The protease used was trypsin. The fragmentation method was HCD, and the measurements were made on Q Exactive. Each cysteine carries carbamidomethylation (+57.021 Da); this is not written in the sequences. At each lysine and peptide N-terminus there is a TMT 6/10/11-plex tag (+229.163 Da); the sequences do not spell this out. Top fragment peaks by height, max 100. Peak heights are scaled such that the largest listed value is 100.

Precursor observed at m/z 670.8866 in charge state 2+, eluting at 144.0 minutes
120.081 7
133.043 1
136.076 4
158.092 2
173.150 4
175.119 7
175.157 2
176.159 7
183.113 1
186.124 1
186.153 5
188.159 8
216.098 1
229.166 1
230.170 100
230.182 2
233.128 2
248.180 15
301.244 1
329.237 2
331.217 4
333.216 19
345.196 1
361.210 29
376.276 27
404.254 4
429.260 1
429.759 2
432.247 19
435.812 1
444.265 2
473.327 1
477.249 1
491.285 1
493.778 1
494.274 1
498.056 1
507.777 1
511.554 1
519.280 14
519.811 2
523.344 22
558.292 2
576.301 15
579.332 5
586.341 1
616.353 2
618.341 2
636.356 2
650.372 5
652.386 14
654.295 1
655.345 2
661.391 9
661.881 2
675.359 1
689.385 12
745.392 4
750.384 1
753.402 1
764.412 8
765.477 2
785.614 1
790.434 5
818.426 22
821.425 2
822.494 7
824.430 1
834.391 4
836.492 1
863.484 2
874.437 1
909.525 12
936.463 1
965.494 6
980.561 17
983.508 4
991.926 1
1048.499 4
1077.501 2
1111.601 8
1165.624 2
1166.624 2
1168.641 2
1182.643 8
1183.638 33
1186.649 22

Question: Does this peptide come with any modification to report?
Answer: No reportable modification.

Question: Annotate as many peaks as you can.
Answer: 376.28 y1, 523.34 y2, 652.39 y3, 765.48 y4, 822.49 y5, 909.53 y6, 980.56 y7, 361.21 b1, 432.25 b2, 519.28 b3, 576.30 b4, 689.39 b5, 818.43 b6, 965.49 b7, 558.29 b4-H2O, 333.22 a1, 404.25 a2, 491.29 a3, 661.39 a5, 790.43 a6, 661.88 precursor-H2O++, 216.10 internal-ASG, 120.08 imm(F), 230.17 tag ion

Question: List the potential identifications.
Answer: {"MASGLEFK": "near certain, 99%"}
Probably mixed in: TTFANVVNVCGNQSIR, 3+, precursor 670.35. Ions: 175.12 y1, 579.33 b3, 650.37 b4, 764.41 b5, 834.39 y7, 863.48 b6